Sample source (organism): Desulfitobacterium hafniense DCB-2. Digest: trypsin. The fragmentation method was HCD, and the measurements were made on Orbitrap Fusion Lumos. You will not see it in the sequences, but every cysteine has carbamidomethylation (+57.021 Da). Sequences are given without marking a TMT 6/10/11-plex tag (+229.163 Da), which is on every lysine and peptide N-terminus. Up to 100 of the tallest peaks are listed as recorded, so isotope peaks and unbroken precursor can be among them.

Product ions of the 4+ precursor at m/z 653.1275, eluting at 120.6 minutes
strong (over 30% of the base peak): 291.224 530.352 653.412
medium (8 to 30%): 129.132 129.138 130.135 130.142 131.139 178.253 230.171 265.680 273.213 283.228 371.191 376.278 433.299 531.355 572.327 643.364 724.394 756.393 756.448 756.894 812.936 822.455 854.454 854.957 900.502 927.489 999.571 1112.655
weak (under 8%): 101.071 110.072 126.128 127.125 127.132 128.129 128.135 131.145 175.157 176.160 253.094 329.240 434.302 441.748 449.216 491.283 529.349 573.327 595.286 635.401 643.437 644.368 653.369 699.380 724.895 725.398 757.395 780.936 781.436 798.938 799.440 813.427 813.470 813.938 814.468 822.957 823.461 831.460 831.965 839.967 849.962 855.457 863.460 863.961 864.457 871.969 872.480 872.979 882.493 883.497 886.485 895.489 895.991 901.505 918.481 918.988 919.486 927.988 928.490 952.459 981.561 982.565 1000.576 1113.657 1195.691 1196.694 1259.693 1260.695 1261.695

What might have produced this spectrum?
VQDAIGSVLM[+15.9949]HDLTQIIPGK
Confidence: firm

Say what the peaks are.
- imm. Q, 101.071
- imm. H, 110.072
- reporter ion, 126.128
- reporter ion, 127.125
- reporter ion, 127.132
- reporter ion, 128.129
- reporter ion, 128.135
- reporter ion, 129.132
- reporter ion, 129.138
- reporter ion, 130.135
- reporter ion, 130.142
- reporter ion, 131.139
- reporter ion, 131.145
- intact tag, 230.171
- HD internal, 253.094
- y3++, 265.680
- b1, 329.240
- y1, 376.278
- y2, 433.299
- y2 isotope, 434.302
- y3, 530.352
- y3 isotope, 531.355
- b3, 572.327
- b3 isotope, 573.327
- b4, 643.364
- y4, 643.437
- b4 isotope, 644.368
- b12++, 756.393
- b5, 756.448
- b12++ isotope, 756.894
- b12++ 2nd isotope, 757.395
- b13++, 812.936
- b6, 813.470
- b6 isotope, 814.468
- b14-H2O++, 854.454
- b14-H2O++ isotope, 854.957
- b14-H2O++ 2nd isotope, 855.457
- b14++, 863.460
- b14++ isotope, 863.961
- b14++ 2nd isotope, 864.457
- b7-H2O, 882.493
- b7-H2O isotope, 883.497
- b7, 900.502
- b7 isotope, 901.505
- b15-H2O++, 918.481
- b15-H2O++ isotope, 918.988
- b15-H2O++ 2nd isotope, 919.486
- b15++, 927.489
- b15++ isotope, 927.988
- b15++ 2nd isotope, 928.490
- b8-H2O, 981.561
- b8-H2O isotope, 982.565
- b8, 999.571
- b8 isotope, 1000.576
- b9, 1112.655
- b9 isotope, 1113.657
- b10-CH4SO, 1195.691
- b10-CH4SO isotope, 1196.694
- b10, 1259.693
- b10 isotope, 1260.695
- b10 2nd isotope, 1261.695

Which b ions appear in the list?
b1, b3, b4, b5, b6, b7, b8, b9, b10, b12, b13, b14 and b15.

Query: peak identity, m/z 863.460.
Identity of m/z 863.460: b14++ - the first 14 residues (VQDAIGSVLMHDLT), charge 2+.